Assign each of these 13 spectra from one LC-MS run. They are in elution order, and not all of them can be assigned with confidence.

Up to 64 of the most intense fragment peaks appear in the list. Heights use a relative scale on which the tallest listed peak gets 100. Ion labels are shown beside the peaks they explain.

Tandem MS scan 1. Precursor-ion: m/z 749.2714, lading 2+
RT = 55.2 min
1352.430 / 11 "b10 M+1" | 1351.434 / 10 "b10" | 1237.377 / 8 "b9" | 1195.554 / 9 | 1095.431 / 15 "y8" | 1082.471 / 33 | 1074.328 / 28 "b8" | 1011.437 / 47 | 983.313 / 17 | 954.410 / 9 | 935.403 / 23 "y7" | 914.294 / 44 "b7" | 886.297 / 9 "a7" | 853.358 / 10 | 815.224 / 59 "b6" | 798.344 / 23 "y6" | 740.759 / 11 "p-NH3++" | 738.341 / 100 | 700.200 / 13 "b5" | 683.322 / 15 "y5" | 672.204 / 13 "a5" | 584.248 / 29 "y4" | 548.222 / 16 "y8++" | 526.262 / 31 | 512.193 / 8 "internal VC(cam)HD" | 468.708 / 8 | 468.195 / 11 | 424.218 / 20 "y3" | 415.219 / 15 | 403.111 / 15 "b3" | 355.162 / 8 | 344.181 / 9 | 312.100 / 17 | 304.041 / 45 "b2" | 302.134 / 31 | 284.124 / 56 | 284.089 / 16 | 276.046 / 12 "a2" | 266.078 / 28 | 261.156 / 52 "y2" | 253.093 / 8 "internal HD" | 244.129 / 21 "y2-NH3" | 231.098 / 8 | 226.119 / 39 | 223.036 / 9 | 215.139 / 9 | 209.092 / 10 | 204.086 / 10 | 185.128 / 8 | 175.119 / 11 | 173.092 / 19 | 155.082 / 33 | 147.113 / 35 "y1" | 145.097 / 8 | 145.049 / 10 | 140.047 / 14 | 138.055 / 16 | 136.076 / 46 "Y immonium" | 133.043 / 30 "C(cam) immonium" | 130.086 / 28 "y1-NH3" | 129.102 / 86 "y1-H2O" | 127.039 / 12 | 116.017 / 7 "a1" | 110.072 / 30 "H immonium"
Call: C(pyrocam)C(cam)VC(cam)HDVC(cam)YNK - fairly high

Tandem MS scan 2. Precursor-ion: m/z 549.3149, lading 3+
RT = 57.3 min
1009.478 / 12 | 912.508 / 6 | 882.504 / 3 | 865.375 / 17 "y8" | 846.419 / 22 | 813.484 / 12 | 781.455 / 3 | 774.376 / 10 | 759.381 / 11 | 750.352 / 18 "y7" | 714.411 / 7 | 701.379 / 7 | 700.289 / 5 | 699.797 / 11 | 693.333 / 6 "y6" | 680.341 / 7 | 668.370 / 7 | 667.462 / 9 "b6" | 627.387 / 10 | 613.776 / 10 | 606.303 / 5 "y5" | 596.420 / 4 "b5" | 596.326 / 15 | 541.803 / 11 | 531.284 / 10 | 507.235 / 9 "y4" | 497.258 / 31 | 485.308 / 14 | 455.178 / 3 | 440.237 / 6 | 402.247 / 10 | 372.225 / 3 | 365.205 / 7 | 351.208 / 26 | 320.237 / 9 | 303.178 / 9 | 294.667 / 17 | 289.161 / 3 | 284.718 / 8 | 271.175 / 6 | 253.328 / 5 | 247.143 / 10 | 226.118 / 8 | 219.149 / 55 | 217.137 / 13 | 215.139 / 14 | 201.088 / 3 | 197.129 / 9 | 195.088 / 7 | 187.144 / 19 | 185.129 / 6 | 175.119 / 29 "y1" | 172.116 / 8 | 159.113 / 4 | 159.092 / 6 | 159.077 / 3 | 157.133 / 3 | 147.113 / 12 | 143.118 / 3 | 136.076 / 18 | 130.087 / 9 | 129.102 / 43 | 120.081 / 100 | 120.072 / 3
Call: RKVVLALDGSVNSMR at M+1 - fairly high

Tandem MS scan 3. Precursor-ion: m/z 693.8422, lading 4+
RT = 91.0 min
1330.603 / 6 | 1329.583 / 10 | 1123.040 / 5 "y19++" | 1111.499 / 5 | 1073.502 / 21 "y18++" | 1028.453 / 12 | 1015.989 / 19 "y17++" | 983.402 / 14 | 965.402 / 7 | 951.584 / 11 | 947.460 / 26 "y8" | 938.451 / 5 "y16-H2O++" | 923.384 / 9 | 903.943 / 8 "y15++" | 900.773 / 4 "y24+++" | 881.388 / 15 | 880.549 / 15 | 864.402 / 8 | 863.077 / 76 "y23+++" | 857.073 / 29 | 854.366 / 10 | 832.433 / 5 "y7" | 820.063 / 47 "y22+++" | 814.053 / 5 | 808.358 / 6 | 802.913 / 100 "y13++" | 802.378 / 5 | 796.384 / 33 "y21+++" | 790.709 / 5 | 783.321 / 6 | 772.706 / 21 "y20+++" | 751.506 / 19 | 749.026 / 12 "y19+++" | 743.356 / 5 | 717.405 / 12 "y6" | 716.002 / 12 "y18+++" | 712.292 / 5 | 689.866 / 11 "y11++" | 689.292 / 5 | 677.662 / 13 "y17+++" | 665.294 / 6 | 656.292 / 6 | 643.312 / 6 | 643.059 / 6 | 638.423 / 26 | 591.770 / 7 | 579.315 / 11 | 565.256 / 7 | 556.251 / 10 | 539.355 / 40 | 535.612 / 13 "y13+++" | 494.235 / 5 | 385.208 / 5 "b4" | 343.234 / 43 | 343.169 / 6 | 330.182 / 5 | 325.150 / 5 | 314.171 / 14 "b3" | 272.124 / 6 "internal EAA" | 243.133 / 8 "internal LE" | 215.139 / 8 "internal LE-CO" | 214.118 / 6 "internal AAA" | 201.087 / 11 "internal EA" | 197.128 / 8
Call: ALEAAAVDHSSDPEKFRDDLMNIAR at M+1 - high

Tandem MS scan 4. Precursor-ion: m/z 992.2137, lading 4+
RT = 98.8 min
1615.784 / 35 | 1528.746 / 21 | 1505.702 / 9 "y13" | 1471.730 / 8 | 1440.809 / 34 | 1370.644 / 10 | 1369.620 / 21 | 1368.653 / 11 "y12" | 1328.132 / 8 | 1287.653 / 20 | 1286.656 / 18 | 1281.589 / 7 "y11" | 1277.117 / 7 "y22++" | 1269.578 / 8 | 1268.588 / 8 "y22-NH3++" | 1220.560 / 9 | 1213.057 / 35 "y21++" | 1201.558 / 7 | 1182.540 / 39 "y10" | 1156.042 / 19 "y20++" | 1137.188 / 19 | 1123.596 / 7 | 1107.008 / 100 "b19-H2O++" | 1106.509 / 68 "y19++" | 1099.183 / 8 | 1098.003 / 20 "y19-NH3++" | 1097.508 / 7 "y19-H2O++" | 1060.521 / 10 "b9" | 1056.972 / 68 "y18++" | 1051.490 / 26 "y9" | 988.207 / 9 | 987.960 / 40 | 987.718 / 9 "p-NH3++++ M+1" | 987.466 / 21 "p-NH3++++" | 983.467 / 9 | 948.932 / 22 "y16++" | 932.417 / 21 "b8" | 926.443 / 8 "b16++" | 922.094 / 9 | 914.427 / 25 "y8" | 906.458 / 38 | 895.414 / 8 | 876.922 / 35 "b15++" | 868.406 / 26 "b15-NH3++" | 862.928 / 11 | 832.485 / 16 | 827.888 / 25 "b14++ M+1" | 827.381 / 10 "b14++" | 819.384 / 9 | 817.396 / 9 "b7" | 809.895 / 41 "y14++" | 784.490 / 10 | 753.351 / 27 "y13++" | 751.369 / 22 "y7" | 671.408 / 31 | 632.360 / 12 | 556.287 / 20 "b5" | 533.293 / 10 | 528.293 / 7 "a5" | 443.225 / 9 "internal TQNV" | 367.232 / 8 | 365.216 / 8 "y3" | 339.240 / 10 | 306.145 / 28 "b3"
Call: TGFIHNFDKYSTQNVVSEYDLHSVMHYSNNAFAK at M+2 - high

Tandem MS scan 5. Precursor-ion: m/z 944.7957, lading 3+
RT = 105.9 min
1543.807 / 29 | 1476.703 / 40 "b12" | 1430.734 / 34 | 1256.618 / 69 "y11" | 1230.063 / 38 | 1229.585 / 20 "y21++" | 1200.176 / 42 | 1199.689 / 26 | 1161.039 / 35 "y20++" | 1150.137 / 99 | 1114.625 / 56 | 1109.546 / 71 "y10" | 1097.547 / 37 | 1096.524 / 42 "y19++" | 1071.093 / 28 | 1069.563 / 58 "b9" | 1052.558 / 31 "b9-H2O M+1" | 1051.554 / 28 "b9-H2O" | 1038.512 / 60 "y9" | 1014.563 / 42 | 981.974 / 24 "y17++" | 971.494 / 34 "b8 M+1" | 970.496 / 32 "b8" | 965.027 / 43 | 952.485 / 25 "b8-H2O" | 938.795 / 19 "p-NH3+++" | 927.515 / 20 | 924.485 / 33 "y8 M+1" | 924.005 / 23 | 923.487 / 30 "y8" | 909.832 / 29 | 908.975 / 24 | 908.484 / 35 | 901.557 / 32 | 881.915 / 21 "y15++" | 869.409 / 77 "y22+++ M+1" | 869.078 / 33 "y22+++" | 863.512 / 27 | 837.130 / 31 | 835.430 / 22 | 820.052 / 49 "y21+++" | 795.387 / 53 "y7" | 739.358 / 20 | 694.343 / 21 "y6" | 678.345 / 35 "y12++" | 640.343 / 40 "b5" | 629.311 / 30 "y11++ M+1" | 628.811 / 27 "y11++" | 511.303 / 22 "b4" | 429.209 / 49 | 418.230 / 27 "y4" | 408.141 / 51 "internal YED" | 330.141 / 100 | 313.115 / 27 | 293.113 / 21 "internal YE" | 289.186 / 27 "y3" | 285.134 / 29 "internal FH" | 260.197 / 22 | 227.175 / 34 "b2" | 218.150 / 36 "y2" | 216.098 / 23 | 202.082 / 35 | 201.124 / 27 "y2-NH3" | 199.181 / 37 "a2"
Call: LLFHETQTVYEDVFADKTFEEAAK at M+1 - high

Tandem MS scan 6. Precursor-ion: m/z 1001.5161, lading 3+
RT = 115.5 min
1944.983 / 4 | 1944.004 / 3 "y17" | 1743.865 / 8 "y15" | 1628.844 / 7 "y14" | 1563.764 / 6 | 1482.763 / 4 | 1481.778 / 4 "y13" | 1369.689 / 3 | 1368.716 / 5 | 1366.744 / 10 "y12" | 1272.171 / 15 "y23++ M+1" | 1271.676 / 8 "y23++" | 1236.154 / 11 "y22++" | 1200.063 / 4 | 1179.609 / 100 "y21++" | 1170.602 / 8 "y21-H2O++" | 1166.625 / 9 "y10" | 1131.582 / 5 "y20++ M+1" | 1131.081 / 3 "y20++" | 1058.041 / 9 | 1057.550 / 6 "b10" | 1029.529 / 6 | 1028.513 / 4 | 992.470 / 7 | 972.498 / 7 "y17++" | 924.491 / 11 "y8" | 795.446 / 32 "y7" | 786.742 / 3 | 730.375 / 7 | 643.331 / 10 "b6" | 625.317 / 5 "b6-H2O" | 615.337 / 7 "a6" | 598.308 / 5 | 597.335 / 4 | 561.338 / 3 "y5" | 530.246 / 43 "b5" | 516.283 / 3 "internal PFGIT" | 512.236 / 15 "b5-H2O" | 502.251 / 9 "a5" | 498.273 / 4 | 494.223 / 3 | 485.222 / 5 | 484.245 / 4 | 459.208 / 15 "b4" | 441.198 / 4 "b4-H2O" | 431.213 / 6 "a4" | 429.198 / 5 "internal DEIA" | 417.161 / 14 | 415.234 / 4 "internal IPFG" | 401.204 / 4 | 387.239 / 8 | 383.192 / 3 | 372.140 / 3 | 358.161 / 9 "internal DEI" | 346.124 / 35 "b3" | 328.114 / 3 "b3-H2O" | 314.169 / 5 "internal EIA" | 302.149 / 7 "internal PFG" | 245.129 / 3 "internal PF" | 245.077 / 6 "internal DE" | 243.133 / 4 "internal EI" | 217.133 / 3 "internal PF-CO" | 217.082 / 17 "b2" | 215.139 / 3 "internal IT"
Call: TDEIAIPFGITVDFDTVNKEPHTATLR at M+2 - high

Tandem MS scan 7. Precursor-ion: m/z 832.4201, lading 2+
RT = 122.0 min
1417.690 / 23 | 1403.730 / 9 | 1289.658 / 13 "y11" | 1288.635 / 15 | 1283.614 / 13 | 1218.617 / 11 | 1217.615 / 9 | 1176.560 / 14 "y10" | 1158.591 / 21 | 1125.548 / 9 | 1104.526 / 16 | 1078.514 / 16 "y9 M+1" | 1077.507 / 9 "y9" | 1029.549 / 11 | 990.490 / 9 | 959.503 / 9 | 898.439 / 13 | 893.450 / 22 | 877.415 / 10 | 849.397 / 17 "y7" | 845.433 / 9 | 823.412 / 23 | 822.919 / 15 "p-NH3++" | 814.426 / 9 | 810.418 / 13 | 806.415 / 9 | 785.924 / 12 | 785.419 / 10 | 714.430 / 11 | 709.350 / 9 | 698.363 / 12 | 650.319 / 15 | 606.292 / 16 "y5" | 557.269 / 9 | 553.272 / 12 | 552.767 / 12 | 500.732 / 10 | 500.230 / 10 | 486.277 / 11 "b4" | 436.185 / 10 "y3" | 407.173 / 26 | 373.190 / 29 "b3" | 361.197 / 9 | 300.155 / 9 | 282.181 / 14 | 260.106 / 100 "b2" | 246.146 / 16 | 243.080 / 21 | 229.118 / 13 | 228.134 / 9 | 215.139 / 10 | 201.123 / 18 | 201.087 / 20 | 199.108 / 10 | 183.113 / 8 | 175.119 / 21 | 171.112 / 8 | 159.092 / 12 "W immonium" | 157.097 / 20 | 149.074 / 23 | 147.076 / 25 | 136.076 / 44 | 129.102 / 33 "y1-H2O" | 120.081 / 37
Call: VC(cam)LIVIDGWGIC(cam)EK at M+2 - fairly high

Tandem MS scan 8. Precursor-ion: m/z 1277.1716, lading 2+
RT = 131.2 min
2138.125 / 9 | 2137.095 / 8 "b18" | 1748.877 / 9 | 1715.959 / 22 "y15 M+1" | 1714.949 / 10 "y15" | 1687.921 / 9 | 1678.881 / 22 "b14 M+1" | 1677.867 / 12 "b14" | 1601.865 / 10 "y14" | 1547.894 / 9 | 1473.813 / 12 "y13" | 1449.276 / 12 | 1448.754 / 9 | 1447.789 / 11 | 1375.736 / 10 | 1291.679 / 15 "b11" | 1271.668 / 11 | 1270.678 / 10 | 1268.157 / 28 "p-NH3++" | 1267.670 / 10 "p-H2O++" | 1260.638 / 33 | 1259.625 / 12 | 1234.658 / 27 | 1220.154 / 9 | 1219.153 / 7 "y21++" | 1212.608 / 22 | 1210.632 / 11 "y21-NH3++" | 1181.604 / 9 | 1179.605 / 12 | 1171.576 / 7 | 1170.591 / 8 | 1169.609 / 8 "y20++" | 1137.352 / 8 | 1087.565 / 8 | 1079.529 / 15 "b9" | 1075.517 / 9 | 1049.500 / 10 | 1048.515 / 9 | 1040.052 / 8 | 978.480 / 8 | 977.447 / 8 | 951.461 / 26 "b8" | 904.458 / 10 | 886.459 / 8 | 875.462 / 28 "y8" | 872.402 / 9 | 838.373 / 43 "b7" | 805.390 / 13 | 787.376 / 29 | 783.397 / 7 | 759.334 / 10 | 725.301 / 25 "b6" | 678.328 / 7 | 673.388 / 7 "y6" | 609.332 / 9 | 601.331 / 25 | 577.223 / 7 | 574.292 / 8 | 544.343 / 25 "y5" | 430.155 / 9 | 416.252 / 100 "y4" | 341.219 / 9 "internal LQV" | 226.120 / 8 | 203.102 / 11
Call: DVMQNHLLQVLC(cam)LIAMEKPATK at M+1 - high

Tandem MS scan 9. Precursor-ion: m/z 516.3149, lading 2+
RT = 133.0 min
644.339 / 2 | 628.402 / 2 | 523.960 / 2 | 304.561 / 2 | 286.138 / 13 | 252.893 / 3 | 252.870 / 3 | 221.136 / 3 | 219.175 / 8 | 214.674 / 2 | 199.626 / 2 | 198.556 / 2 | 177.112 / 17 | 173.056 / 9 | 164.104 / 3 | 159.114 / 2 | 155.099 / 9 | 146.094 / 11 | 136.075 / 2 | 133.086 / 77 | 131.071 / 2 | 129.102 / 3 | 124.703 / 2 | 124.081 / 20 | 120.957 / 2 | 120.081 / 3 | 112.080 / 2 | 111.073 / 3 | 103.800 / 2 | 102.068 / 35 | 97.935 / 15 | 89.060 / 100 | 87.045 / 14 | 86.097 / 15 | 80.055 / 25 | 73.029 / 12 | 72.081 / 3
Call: no confident match

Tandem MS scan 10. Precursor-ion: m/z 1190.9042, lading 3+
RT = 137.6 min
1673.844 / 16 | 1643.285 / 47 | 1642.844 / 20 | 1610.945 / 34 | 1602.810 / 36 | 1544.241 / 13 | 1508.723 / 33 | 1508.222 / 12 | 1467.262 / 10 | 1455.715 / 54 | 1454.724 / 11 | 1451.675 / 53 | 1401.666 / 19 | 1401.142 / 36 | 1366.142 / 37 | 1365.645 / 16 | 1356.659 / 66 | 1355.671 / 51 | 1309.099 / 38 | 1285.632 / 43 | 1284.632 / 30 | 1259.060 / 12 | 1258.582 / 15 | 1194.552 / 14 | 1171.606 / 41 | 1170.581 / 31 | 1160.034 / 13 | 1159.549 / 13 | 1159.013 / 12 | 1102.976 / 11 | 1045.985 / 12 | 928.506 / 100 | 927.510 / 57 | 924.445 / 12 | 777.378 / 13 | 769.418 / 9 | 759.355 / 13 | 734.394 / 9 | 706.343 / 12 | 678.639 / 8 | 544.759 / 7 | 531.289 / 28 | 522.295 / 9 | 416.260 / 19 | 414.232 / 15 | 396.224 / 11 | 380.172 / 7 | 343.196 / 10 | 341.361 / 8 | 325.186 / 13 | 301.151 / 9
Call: none found

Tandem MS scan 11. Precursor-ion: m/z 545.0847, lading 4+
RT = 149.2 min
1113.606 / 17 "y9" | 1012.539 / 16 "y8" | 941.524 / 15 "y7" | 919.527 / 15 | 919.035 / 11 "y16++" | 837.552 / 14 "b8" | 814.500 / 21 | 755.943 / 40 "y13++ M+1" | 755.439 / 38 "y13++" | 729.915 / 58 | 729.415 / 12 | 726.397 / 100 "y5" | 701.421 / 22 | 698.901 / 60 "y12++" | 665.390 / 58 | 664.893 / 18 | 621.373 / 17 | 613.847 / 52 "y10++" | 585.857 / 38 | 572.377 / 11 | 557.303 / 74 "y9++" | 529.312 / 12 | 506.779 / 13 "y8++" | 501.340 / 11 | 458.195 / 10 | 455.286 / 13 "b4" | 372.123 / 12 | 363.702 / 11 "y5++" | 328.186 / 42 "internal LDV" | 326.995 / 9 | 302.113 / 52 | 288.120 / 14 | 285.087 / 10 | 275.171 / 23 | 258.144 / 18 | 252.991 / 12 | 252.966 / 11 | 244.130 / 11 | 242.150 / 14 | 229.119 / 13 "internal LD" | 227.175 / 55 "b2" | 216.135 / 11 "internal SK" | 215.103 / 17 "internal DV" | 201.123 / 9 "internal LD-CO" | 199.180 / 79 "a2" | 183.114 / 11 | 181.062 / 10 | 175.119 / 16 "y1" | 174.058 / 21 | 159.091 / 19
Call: LLLDVLLGLLTASKPYYKR at M+1 - high

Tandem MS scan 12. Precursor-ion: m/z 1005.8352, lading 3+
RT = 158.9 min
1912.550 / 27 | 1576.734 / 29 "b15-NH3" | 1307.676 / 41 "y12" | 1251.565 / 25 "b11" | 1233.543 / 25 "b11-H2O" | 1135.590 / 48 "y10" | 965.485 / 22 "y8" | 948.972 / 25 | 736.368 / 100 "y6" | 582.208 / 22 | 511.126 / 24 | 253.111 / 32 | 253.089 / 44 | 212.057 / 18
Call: DNMVTHFTASFIAGTIATGITQPFDVMK at M+2 - low

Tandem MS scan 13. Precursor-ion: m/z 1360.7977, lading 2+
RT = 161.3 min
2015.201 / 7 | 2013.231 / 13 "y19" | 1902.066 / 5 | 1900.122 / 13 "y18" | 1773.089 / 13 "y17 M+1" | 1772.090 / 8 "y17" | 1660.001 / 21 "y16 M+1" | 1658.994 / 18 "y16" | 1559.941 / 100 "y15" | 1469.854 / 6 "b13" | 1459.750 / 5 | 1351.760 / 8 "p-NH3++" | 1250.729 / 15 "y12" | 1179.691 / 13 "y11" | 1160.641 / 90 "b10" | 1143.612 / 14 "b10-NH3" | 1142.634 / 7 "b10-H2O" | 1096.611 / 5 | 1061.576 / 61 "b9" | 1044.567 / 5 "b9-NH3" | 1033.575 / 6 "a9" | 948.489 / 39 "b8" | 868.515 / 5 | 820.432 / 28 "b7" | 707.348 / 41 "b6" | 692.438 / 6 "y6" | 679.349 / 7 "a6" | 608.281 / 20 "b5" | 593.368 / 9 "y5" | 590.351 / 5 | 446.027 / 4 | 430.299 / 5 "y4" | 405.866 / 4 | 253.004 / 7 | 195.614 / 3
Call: LDHNQVLQLVPLVATTSVVVYALVK at M+1 - fairly high

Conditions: Organism: Nematostella vectensis. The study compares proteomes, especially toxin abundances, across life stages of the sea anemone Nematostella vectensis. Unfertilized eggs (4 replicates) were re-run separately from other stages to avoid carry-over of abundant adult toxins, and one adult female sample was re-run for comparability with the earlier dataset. Proteolysis: trypsin. The peptide ions were fragmented by HCD; the mass spectrometer was Q Exactive.